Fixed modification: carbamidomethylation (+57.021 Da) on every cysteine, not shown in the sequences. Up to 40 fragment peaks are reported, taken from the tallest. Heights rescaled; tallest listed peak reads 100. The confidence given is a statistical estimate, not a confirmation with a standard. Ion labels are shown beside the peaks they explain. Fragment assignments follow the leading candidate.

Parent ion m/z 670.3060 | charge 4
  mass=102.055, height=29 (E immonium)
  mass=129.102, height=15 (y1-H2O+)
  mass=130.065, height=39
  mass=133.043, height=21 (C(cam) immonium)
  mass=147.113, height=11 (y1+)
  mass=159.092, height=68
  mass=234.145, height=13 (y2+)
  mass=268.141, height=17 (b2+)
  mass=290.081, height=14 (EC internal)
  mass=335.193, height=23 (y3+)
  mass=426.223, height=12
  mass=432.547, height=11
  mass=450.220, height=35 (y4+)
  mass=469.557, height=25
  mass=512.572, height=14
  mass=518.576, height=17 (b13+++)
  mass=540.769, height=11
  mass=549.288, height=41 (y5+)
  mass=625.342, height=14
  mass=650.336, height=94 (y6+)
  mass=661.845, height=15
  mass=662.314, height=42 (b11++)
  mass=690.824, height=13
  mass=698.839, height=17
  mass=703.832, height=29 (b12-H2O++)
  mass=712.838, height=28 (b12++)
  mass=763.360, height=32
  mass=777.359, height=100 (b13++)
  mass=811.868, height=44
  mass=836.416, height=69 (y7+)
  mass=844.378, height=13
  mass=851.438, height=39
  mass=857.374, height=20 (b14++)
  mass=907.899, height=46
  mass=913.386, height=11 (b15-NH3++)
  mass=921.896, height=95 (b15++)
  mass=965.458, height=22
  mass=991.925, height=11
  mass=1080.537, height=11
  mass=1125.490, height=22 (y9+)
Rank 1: [-17.0265]-QRPYGSHRETQTECEWTVDTSK [0.99]
PTMs: cyclisation to pyroglutamate on the N-terminus
Elemental formula: C112H168N34O41S
Monoisotopic mass: 2677.1827 Da
Mass error: +4.6 ppm
Bonds covered: 12 of 21
Taxon: Homo sapiens
Neutral mass: 2677.195 Da
Residues whose order the peaks leave open: Q1-R2, P3-Q11

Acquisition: The sample material stems from Homo sapiens. Sample conditions: material: stimulated saliva; extract: LysC and trypsin digest; method: nano-LC C18 reversed phase, Q Exactive HF, top12 DDA HCD. Proteins were proteolysed with trypsin. Fragmented by HCD.